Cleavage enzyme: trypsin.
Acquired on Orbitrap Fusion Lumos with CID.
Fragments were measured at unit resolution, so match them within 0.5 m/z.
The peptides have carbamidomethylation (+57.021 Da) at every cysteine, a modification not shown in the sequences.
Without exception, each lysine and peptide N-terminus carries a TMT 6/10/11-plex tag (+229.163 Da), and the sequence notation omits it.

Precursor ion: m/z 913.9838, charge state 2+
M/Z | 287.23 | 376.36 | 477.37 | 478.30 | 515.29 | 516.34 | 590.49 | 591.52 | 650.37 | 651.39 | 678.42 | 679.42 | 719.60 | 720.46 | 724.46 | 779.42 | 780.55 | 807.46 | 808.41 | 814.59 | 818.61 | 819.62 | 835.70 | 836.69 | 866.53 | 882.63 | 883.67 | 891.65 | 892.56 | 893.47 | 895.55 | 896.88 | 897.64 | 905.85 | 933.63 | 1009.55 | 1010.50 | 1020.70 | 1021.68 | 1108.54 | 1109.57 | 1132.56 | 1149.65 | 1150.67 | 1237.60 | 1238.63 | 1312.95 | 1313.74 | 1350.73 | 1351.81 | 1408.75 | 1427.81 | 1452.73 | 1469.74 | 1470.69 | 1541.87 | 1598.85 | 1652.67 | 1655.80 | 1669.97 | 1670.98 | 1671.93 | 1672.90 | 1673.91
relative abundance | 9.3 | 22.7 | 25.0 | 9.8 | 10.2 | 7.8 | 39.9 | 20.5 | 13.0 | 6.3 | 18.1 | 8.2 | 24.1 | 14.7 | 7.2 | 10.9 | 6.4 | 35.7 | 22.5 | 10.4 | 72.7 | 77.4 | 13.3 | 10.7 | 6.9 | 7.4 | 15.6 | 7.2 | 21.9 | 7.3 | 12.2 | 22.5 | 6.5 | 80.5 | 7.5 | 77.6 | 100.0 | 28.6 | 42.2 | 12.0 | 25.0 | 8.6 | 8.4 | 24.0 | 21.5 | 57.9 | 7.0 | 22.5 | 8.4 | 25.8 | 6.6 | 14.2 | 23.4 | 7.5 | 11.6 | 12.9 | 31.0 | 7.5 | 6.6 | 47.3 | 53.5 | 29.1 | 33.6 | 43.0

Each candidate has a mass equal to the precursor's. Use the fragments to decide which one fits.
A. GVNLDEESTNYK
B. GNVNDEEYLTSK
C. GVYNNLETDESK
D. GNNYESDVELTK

D, that is, GNNYESDVELTK. Totals of matched b and y ions: 2 for A, 3 for B, 3 for C and 17 for D.

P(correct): 0.99
Fragment matches:
1009.55	b7
818.61	y5
590.49	y3
807.46	b5
1020.70	y7
477.37	y2
719.60	y4
376.36	y1
808.41	b5+i
1237.60	b9
591.52	y3+i
678.42	b4
720.46	y4+i
650.37	a4
1108.54	b8
779.42	a5
515.29	b3
478.30	y2+i
287.23	b1
1350.73	b10
1149.65	y8
679.42	b4+i
933.63	y6
1312.95	y9
866.53	a6
1408.75	y10-18